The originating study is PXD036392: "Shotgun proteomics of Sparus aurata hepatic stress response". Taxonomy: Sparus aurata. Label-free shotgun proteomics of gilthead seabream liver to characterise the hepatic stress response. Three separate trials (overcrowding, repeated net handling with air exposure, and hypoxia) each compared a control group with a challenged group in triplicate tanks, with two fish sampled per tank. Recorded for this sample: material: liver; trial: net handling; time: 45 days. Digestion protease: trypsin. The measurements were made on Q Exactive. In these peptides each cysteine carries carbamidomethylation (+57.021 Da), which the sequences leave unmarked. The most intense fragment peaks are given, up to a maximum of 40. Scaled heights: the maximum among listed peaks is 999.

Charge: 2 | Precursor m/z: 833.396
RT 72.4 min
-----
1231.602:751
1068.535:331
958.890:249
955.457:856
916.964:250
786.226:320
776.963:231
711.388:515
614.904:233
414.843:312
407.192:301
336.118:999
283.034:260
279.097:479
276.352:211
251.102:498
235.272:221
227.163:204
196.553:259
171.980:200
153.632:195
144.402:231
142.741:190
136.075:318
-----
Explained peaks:
y(6) 711.39
y(8) 955.46
y(9) 1068.54
y(10) 1231.60
b(2) 279.10
b(3) 336.12
a(2) 251.10
imm. Y 136.08
Possible identities:
1) DYGVYLEDQGHTLR [very likely, 90%]
PTMs: none | Elemental formula: C73H108N20O25 | Monoisotopic mass: 1664.7794 Da | Intensity explained: 55% | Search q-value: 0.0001 | From protein: thioredoxin-dependent peroxiredoxin (PRDX4, A0A671TQ81) | Residues: 233-246 | Species: Sparus aurata